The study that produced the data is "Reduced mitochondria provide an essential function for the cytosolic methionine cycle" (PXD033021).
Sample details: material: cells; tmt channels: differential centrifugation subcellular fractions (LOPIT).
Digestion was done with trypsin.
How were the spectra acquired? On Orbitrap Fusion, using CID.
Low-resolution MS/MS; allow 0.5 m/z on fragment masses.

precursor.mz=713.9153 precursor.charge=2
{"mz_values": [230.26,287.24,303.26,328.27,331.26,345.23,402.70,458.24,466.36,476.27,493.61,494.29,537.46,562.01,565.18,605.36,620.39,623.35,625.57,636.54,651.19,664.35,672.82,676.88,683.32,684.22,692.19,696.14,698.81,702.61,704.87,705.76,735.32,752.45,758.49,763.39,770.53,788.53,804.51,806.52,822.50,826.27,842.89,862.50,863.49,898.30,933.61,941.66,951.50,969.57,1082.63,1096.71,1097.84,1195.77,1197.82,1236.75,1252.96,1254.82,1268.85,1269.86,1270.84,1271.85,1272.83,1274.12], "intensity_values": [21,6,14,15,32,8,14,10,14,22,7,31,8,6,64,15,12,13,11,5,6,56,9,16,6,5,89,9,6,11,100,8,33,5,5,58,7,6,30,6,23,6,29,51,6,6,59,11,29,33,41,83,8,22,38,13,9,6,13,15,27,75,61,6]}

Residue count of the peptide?
Residue count: 11.

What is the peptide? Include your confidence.
(+229.16)-TYAVASFILGR
Match confidence: confident, 99%
Lower-ranked matches: none found

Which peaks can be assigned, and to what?
mz,ion
303.26,a1
328.27,y3-NH3
331.26,b1
345.23,y3
458.24,y4
466.36,a2
476.27,b2-H2O
494.29,b2
537.46,a3
605.36,y5
636.54,a4
664.35,b4
704.87,parent-H2O++
735.32,b5
763.39,y7
804.51,b6-H2O
822.50,b6
862.50,y8
863.49,y8 iso1
933.61,y9
951.50,b7-H2O
969.57,b7
1082.63,b8
1096.71,y10
1097.84,y10 iso1
1195.77,b9